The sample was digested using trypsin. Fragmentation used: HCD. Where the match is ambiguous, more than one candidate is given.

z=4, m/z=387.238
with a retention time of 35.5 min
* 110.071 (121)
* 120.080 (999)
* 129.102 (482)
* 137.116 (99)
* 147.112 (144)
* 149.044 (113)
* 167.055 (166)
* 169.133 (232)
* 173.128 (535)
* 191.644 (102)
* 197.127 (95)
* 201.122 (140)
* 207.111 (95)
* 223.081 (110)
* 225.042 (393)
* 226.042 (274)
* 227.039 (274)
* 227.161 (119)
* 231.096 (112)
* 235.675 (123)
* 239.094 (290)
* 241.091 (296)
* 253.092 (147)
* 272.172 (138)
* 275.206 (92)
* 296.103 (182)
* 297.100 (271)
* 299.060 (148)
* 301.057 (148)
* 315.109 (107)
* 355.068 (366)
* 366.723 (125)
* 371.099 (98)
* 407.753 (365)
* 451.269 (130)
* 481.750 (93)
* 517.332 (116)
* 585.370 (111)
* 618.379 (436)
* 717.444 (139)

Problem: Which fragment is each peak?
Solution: Imm-F at 120.080, b2++ at 129.102, y1 at 147.112, y7+++ at 272.172, y2 at 275.206, b7++ at 366.723, y7++ at 407.753, y8++ at 451.269, y4 at 517.332, y5 at 618.379, y6 at 717.444

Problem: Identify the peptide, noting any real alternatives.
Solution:
* KKAVAFSPVTELKK (very high)

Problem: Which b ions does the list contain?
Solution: b2 and b7.

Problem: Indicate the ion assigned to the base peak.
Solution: At m/z 120.080: Imm-F, corresponding to the immonium ion of phenylalanine.

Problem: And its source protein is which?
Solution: ATP-dependent 6-phosphofructokinase, liver type (PFKL, P17858), residues 714 to 727.